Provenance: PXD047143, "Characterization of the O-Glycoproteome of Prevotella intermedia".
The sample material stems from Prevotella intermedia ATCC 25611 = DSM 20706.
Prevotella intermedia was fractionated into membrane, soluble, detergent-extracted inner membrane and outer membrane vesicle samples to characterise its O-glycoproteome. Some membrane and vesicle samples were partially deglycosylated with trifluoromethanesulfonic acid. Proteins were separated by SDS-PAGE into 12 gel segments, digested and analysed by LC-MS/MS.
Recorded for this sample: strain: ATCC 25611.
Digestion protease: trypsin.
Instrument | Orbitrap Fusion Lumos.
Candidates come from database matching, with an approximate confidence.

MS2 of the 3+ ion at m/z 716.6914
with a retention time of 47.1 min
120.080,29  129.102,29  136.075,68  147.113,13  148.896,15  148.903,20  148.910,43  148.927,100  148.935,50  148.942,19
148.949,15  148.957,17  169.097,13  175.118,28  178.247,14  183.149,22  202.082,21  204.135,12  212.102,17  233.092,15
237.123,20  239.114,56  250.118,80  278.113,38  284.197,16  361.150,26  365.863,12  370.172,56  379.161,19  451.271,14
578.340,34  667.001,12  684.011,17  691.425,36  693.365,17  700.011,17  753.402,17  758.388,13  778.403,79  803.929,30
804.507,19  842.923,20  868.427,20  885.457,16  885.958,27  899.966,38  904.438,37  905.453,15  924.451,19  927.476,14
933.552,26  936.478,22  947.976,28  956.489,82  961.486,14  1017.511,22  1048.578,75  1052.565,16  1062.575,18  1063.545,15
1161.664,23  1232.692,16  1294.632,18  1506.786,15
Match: NYTYTGTDAIDEIIFQKR, probability 0.50; alternatively NYTYTGTDAIDEILFQKR, probability 0.50
Measured neutral mass: 2147.052 Da
Fragment assignments, assuming the first:
ion	m/z
a2	250.118
y8	1048.578
Imm-Y	136.075
b2	278.113
y5	691.425
y4	578.340
y14++	803.929
Imm-F	120.080
y1	175.118
y15++ iso1	885.958
y7	933.552
b3-H2O	361.150
y9	1161.664
y17++	1017.511
b3	379.161
y6	804.507
y13++	753.402
y10	1232.692
y15++	885.457
y16-NH3++	927.476